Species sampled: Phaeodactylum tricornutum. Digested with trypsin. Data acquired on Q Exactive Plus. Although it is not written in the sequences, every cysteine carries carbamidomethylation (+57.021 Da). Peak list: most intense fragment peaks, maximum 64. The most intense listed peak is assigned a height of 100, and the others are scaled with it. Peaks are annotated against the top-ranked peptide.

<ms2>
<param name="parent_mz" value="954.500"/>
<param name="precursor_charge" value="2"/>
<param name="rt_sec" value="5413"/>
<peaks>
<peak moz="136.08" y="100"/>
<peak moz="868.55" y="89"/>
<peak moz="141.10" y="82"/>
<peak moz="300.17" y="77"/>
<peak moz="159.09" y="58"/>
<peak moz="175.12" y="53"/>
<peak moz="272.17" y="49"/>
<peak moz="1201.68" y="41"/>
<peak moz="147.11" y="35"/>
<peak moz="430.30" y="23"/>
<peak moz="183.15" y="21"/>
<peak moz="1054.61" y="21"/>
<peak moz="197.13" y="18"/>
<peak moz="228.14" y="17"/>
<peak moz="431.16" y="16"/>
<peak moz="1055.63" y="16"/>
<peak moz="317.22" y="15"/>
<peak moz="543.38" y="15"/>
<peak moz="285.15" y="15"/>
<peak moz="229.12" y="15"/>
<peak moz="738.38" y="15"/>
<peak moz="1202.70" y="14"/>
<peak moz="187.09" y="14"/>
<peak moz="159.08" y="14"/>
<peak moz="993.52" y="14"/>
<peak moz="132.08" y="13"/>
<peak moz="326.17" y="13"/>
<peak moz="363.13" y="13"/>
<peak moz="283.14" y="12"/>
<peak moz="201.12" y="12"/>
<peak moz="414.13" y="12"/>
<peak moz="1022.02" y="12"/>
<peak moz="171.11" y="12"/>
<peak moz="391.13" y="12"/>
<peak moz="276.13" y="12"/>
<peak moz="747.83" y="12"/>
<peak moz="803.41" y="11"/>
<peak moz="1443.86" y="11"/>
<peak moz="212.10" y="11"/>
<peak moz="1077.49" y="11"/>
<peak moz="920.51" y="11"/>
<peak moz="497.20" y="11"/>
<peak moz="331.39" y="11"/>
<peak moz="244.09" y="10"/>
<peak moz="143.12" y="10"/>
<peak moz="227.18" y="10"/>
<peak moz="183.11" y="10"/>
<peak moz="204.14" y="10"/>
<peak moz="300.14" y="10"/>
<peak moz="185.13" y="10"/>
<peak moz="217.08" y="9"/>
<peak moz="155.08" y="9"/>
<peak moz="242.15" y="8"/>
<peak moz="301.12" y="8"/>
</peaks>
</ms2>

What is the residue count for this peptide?
Peptide length = 16 residues.

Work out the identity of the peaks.
147.11 is y1, 317.22 is y3, 430.30 is y4, 543.38 is y5, 868.55 is y8, 1054.61 is y10, 1201.68 is y11, 300.17 is b2, 272.17 is a2, 143.12 is internal LG-28, 171.11 is internal LG, 201.12 is internal DI-28, 227.18 is internal II, 229.12 is internal DI, 326.17 is internal PDI, 431.16 is internal WED, 497.20 is internal DYFA, 136.08 is Y immonium, 159.09 is W immonium

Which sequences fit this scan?
LWEDYFADPDIILGLK
Chance of being right: 90%

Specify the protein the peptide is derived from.
Major facilitator superfamily (MFS) profile domain-containing protein (PHATR_33116, B5Y4E0), residues 247 to 262.

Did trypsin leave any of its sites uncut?
There are none.